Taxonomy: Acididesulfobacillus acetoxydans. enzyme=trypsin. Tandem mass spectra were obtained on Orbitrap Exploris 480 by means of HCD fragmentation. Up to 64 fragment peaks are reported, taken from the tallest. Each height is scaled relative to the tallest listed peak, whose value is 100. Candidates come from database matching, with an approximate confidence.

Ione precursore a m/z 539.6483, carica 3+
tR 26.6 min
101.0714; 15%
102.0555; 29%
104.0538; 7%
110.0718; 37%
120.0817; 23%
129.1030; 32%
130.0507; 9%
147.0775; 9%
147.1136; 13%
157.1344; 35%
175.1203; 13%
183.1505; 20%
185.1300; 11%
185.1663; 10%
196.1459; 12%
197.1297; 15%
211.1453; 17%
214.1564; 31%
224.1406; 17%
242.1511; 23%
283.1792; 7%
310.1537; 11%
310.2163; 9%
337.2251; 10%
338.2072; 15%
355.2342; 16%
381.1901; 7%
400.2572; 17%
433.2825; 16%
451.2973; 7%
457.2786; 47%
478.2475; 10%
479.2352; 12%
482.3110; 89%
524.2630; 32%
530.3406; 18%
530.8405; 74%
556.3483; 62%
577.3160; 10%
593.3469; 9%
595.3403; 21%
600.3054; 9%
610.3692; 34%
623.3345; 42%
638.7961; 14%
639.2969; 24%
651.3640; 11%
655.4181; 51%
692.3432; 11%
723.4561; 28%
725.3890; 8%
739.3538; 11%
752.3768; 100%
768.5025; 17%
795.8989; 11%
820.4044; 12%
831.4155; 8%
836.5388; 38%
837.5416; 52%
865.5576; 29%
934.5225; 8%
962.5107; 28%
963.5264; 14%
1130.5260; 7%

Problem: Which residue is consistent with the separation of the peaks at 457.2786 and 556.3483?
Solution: Taking the difference yields 99.0697, in agreement with valine (V), residue mass 99.0684.

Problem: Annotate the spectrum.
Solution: 102.0555 is immonium E, 120.0817 is immonium F, 129.1030 is y1-H2O, 147.1136 is y1, 310.2163 is PLV internal, 400.2572 is y4, 433.2825 is y9++, 457.2786 is y5, 524.2630 is b4, 556.3483 is y6, 595.3403 is a5, 623.3345 is b5, 655.4181 is y7, 752.3768 is b6, 768.5025 is y8, 831.4155 is b7-H2O, 865.5576 is y9, 934.5225 is a8, 962.5107 is b8

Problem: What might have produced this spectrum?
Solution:
#1 RYFGVEPLVVGPGVK - 0.99
Probable second peptide in the scan: QLLLQPPLR [z=2] - 175.1203 is y1, 242.1511 is b2, 355.2342 is b3, 482.3110 is y4, 610.3692 is y5, 723.4561 is y6, 836.5388 is y7